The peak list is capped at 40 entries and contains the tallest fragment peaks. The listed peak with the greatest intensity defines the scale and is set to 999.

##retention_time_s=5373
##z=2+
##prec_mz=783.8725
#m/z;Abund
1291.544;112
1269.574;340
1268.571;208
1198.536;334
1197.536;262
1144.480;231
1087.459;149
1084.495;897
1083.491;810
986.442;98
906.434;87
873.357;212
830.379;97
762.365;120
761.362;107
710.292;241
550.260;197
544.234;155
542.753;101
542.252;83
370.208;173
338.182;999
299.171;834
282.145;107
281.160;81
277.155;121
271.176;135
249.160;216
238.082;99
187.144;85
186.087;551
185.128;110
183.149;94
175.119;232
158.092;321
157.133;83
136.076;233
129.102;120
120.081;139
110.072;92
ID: NALANPLYC[Carbamidomethyl]PDYR
Est. probability: 99%
Molecular formula: C69H103N19O21S; Calculated monoisotopic mass: 1565.7297 Da; Precursor error: +0.5 ppm; Matched intensity: 79%; Backbone bonds with an ion: 10 of 12; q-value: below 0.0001; From protein: Cytochrome b-c1 complex subunit 2, mitochondrial (Uqcrc2, Q9DB77); Position in protein: 184-196; Precursor neutral mass: 1565.730 Da
Interpreted peaks: 175.119 -> y1 +R; 338.182 -> y2 +Y; 550.260 -> y4 +PD; 710.292 -> y5 +C[Carbamidomethyl]; 873.357 -> y6 +Y; 986.442 -> y7 +L; 1083.491 -> y8 +P; 542.252 -> y8²⁺; 1197.536 -> y9 +N; 1268.571 -> y10 +A; 186.087 -> b2 +NA; 299.171 -> b3 +L; 370.208 -> b4 +A; 281.160 -> b3-H2O; 282.145 -> b3-NH3; 158.092 -> a2; 271.176 -> a3; 157.133 -> int. AL-CO; 185.128 -> int. AL; 249.160 -> int. LY-CO; 277.155 -> int. LY; 136.076 -> imm Y; 542.753 -> y8²⁺ 13C; 1084.495 -> y8 13C; 1198.536 -> y9 13C

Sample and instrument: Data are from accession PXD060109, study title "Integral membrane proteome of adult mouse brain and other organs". Source organism: Mus musculus. Enzyme used for proteolysis: trypsin.